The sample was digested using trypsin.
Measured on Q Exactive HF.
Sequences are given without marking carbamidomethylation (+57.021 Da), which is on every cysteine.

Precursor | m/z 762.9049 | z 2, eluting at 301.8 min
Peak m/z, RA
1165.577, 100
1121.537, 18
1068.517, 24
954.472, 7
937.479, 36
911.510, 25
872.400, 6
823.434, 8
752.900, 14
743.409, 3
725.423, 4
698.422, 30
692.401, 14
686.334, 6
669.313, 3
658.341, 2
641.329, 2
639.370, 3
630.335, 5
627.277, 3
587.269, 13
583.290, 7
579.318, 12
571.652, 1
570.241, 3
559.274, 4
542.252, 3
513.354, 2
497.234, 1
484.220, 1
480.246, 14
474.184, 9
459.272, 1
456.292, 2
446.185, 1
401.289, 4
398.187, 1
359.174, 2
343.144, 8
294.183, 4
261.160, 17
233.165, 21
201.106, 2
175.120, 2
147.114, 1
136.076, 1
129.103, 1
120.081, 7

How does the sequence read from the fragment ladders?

The neutral mass calculated from the precursor m/z 762.9049 and charge 2+ is 1523.795 Da.

y ions in order from the C-terminus, measured from water plus a proton (19.018):
y1 147.114: +128.096 = K
y2 294.183: +147.069 = F
y 480.246: +186.063 = a gap that may be W, or A + D, or E + G (this step gives no order)
y 579.318: +99.072 = V
y 692.401: +113.083 = L/I
y 823.434: +131.033 = M
y 937.479: +114.045 = N
y 1068.517: +131.038 = M
y 1165.577: +97.060 = P
Whole peptide (MH+) minus the last y ion: 359.23 = residues not identified by this step

These singly charged ions give only part of the sequence: <gap 359.23>PMNMLV<gap 186.063>FK. Each L may be isoleucine.

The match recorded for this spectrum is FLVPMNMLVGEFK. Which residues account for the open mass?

The gap of 359.23 is FLV, calculated 359.221.
The gap of 186.063 is GE, calculated 186.064.
Peptide mass: 1523.788 Da (calculated).

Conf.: 0.99
Peak identities: 1165.577 y10; 937.479 y8; 1068.517 y9; 233.165 a2; 261.160 b2; 480.246 y4; 692.401 y6; 587.269 PMNML internal; 579.318 y5; 474.184 PMNM internal; 823.434 y7; 343.144 PMN internal; 583.290 y10 2+; 120.081 F immonium; 686.334 PMNMLV internal; 294.183 y2; 359.174 NML internal; 129.103 y1-H2O; 147.114 y1